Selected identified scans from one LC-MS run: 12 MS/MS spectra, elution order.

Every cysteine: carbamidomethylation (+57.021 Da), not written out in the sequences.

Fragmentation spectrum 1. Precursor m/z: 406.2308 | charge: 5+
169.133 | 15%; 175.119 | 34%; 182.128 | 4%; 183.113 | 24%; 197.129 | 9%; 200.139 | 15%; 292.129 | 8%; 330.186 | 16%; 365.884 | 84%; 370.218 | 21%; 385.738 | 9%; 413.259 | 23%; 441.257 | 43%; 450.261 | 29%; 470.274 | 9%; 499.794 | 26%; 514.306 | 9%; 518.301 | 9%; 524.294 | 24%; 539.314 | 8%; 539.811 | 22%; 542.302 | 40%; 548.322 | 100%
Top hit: RVGGATYQVPVEVRPSRR (confidence 0.90)
Modifications: none | Calculated mass: 2026.1184 Da | Mass error: -0.4 ppm | Organism: Pseudomonas putida | Neutral mass: 2026.118 Da
Fragment annotation: 175.119: y1, 385.738: y6^2, 450.261: y7^2, 499.794: y8^2, 548.322: y9^2, 365.884: y9^3, 370.218: b4, 441.257: b5, 542.302: b6, 539.314: y9-18^2, 539.811: y9-17^2, 524.294: b6-18, 413.259: a5, 514.306: a6, 169.133: internal VP-28, 197.129: internal VP, 292.129: internal YQ

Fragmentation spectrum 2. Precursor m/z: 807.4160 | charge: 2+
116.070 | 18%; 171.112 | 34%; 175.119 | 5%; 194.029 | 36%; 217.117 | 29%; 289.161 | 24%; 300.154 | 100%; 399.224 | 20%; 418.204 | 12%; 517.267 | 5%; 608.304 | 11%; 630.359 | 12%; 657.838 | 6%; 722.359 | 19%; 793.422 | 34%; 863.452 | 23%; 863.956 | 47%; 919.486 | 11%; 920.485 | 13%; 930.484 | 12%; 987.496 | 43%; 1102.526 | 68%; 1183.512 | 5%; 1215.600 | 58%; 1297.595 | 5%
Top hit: VAEVLDGHYLVENR (confidence 0.99)
Modifications: none | Calculated mass: 1612.8209 Da | Mass error: -2.2 ppm | Organism: Pseudomonas putida | Neutral mass: 1612.817 Da
Fragment annotation: 175.119: y1, 289.161: y2, 418.204: y3, 517.267: y4, 630.359: y5, 793.422: y6, 930.484: y7, 987.496: y8, 1102.526: y9, 1215.600: y10, 608.304: y10^2, 657.838: y11^2, 722.359: y12^2, 171.112: b2, 300.154: b3, 399.224: b4

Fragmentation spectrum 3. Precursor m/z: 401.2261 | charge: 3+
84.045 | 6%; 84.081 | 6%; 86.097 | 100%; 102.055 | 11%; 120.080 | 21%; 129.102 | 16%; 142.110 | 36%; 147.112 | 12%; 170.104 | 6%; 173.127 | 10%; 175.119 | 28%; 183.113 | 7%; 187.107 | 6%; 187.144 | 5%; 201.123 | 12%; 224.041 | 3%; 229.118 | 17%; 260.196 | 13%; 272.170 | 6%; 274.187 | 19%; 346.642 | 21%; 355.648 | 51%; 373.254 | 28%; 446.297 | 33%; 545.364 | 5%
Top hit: EVVEEAVSVIK (confidence 0.99)
Modifications: none | Calculated mass: 1200.6602 Da | Mass error: -3.1 ppm | Organism: Pseudomonas putida | Neutral mass: 1200.656 Da
Fragment annotation: 147.112: y1, 260.196: y2, 446.297: y4, 545.364: y5, 229.118: b2, 129.102: y1-18, 102.055: a1, 201.123: a2, 187.107: internal VS, 84.045: imm E-18, 84.081: imm K-17, 86.097: imm L/I

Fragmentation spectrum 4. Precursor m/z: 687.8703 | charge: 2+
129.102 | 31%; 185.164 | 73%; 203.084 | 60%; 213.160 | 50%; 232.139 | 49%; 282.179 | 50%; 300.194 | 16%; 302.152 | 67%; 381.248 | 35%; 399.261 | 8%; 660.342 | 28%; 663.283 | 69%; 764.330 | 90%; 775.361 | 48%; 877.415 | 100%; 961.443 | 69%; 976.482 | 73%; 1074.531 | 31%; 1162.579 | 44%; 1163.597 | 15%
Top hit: VLSVVLTGMGADGR (confidence 0.99)
Modifications: none | Calculated mass: 1373.7337 Da | Mass error: -5.6 ppm | Organism: Pseudomonas putida | Neutral mass: 1373.726 Da
Fragment annotation: 232.139: y2, 663.283: y7, 764.330: y8, 877.415: y9, 976.482: y10, 1162.579: y12, 213.160: b2, 399.261: b4, 282.179: b3-18, 381.248: b4-18, 185.164: a2
Probably mixed in: MAVLWDAGVNSGR [z=2] - 203.084: b2, 302.152: b3, 660.342: y7, 775.361: y8, 961.443: y9, 1074.531: y10

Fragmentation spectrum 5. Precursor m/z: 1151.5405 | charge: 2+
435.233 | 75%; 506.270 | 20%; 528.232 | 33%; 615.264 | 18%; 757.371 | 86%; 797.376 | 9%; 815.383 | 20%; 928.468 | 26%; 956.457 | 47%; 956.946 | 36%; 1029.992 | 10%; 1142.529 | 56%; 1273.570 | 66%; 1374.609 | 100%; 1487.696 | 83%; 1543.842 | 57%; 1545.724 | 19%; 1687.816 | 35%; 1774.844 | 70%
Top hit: GWFHSSLLTGCAIDNHAPYR (confidence 0.99)
Modifications: only the fixed ones | Calculated mass: 2301.0749 Da | Mass error: -3.7 ppm | Organism: Pseudomonas putida | Neutral mass: 2301.066 Da
Fragment annotation: 435.233: y3, 506.270: y4, 757.371: y6, 1273.570: y11, 1374.609: y12, 1487.696: y13, 1687.816: y15, 1774.844: y16, 956.457: y17^2, 1029.992: y18^2, 528.232: b4, 615.264: b5, 815.383: b7, 928.468: b8, 1545.724: b14, 797.376: b7-18, 1142.529: prec-18^2

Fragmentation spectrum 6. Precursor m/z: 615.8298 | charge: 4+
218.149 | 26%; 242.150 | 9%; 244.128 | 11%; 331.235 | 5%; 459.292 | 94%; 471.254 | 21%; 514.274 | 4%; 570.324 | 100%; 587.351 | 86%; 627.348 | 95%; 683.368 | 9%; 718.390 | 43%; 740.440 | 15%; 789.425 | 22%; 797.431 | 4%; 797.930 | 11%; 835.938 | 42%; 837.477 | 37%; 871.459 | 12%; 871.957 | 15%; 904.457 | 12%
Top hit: KDNLVGPLIDKQSFDAMQGALAK at M+1 (confidence 0.90)
Modifications: none | Calculated mass: 2458.2890 Da | Neutral mass: 2459.290 Da (M+1 peak)
Fragment annotation: 218.149: y2, 331.235: y3, 459.292: y5, 587.351: y6, 718.390: y7, 789.425: y8, 904.457: y9, 244.128: b2, 471.254: b4, 570.324: b5, 627.348: b6, 837.477: b8, 835.938: b15^2, 871.459: b16^2, 242.150: internal GAL, 871.957: b16^2 iso1

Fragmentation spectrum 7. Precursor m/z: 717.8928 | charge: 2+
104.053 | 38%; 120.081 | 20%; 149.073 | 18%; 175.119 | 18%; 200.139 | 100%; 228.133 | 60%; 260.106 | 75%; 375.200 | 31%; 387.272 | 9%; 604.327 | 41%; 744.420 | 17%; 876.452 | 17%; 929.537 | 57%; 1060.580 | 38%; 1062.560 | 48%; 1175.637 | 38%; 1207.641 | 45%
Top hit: NIFMGKLEDVLR (confidence 0.99)
Modifications: none | Calculated mass: 1433.7701 Da | Mass error: +0.7 ppm | Organism: Pseudomonas putida | Neutral mass: 1433.771 Da
Fragment annotation: 175.119: y1, 387.272: y3, 744.420: y6, 929.537: y8, 1060.580: y9, 1207.641: y10, 604.327: y10^2, 228.133: b2, 375.200: b3, 200.139: a2, 104.053: imm M, 120.081: imm F

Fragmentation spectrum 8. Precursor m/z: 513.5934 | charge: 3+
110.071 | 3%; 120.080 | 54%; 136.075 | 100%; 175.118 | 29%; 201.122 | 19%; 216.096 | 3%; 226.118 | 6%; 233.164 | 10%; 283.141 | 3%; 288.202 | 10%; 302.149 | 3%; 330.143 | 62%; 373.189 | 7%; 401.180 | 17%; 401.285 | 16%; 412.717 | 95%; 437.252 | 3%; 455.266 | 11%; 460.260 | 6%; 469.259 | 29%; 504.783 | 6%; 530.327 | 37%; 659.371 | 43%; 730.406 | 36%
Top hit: TNSLETYAEEIIR (confidence 0.99)
Modifications: none | Calculated mass: 1537.7624 Da | Mass error: -2.6 ppm | Organism: Pseudomonas putida | Neutral mass: 1537.758 Da
Fragment annotation: 175.118: y1, 288.202: y2, 401.285: y3, 530.327: y4, 659.371: y5, 730.406: y6, 216.096: b2, 201.122: internal SL, 136.075: imm Y

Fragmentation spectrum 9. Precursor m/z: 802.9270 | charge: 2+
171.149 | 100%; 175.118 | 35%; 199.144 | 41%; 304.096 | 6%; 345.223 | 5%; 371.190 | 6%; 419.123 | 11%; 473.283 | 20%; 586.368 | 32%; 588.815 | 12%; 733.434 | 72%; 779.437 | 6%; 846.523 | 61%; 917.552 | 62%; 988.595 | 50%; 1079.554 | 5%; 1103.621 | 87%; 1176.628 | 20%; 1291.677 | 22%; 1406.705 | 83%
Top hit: VVDGMDAALFIQAVR (confidence 0.99)
Modifications: none | Calculated mass: 1603.8392 Da | Mass error: +0.1 ppm | Neutral mass: 1603.839 Da
Fragment annotation: 175.118: y1, 345.223: y3, 473.283: y4, 586.368: y5, 733.434: y6, 846.523: y7, 917.552: y8, 988.595: y9, 1103.621: y10, 1291.677: y12, 1406.705: y13, 199.144: b2, 371.190: b4, 171.149: a2, 304.096: internal DGM, 419.123: internal DGMD

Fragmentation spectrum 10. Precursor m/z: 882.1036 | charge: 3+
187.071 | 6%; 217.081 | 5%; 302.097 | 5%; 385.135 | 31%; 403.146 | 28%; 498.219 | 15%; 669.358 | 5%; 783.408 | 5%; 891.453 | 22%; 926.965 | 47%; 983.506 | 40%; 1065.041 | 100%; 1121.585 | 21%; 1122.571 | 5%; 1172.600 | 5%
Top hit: DADTIYLATDLDREGEAIAWHLR (confidence 0.90)
Modifications: none | Calculated mass: 2643.2929 Da | Mass error: -1.5 ppm | Organism: Pseudomonas putida | Neutral mass: 2643.289 Da
Fragment annotation: 669.358: y11^2, 783.408: y13^2, 891.453: y15^2, 926.965: y16^2, 983.506: y17^2, 1065.041: y18^2, 1121.585: y19^2, 187.071: b2, 302.097: b3, 403.146: b4, 385.135: b4-18, 498.219: b5-18, 217.081: internal DT

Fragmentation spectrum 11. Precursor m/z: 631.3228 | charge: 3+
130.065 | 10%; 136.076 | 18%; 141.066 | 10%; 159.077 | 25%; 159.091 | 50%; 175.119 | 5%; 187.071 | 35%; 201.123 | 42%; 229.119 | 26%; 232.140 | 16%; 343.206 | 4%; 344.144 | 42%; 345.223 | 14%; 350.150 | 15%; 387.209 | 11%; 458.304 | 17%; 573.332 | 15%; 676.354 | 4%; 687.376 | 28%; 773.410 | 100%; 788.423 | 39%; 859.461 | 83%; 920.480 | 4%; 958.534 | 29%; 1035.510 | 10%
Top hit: GEEGLVYWVATNDLIGR (confidence 0.99)
Modifications: none | Calculated mass: 1890.9476 Da | Mass error: -0.5 ppm | Organism: Pseudomonas putida | Neutral mass: 1890.947 Da
Fragment annotation: 175.119: y1, 232.140: y2, 345.223: y3, 458.304: y4, 573.332: y5, 687.376: y6, 788.423: y7, 859.461: y8, 958.534: y9, 187.071: b2, 159.077: a2, 350.150: internal YW, 136.076: imm Y, 159.091: imm W
Probably mixed in: DLDFPWFPAR [z=2] - 229.119: b2, 343.206: y3, 344.144: b3, 676.354: y5, 773.410: y6, 920.480: y7

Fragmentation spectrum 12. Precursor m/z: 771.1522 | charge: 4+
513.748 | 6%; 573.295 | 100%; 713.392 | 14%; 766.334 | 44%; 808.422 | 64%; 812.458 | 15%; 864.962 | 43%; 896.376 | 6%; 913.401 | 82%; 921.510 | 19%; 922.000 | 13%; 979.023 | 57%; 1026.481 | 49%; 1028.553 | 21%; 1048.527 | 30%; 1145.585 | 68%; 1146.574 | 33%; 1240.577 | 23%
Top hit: NPPAGEEAFLVDLITNRVPPGVDEAAYVK (confidence 0.85) / PNPAGEEAFLVDLITNRVPPGVDEAAYVK (confidence 0.05)
Modifications: none | Calculated mass: 3080.5819 Da | Mass error: -0.7 ppm | Organism: Pseudomonas putida | Neutral mass: 3080.580 Da
Fragment annotation under the best match: 1048.527: y10, 1145.585: y11, 573.295: y11^2, 808.422: y15^2, 864.962: y16^2, 921.510: y17^2, 979.023: y18^2, 1028.553: y19^2, 766.334: b8, 913.401: b9, 1026.481: b10, 1240.577: b12, 896.376: b9-17

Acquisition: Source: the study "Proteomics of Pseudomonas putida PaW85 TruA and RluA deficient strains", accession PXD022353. The sample was taken from Pseudomonas putida KT2440. Recorded for this sample: strain: PaW85 (KT2440 isogenic); material: whole cells; genotype: rluA deletion; medium: M9 glucose + casamino acids; time: mid-log phase. The proteins underwent trypsin digestion. Which instrument? LTQ Orbitrap XL.